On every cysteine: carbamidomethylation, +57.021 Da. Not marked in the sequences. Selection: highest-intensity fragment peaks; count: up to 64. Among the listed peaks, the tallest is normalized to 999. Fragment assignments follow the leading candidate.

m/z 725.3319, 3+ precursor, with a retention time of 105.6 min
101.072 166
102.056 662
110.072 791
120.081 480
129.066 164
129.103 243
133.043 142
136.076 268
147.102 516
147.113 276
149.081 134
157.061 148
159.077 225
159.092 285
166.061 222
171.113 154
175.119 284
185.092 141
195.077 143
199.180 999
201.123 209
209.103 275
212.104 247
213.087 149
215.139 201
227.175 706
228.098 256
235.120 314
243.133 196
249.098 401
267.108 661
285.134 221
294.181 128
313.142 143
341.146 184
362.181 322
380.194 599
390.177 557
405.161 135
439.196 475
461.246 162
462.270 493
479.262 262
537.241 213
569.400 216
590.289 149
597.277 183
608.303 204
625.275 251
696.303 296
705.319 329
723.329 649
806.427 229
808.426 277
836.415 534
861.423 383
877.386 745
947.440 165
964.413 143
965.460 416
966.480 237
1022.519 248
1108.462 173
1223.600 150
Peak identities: 390.177 (y(3)+) | 537.241 (y(4)+) | 877.386 (y(7)+) | 439.196 (y(7)++) | 964.413 (y(8)+) | 1108.462 (y(10)+) | 267.108 (b(2)+) | 380.194 (b(3)+) | 479.262 (b(4)+) | 608.303 (b(5)+) | 723.329 (b(6)+) | 836.415 (b(7)+) | 965.460 (b(8)+) | 249.098 (b(2)-H2O+) | 362.181 (b(3)-H2O+) | 461.246 (b(4)-H2O+) | 590.289 (b(5)-H2O+) | 705.319 (b(6)-H2O+) | 947.440 (b(8)-H2O+) | 102.056 (a(1)+) | 159.077 (internal TG) | 185.092 (internal SP) | 209.103 (internal HA) | 212.104 (internal PN) | 215.139 (internal LE-CO) | 243.133 (internal LE) | 285.134 (internal FH) | 341.146 (internal PNE) | 625.275 (internal PNEFH) | 110.072 (immonium H) | 120.081 (immonium F) | 136.076 (immonium Y)
Proposed peptides:
1. EHLVEDLETGSSPNEFHAY, firm, 99%
Precursor mass error: +6.4 ppm | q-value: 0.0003 | Taxon: Chlamydomonas reinhardtii | Measured neutral mass: 2172.974 Da | Termini: one end was not made by the enzyme | Order taken from the database: E1-H2, G10-S11, P13-E15, H17-Y19

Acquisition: The sample was taken from Chlamydomonas reinhardtii. Sample conditions: strain: 21gr (CC-1690, mt+); genotype: wild type; material: cilia. The peptides result from digestion with trypsin. Spectra were recorded on Q Exactive HF using HCD fragmentation.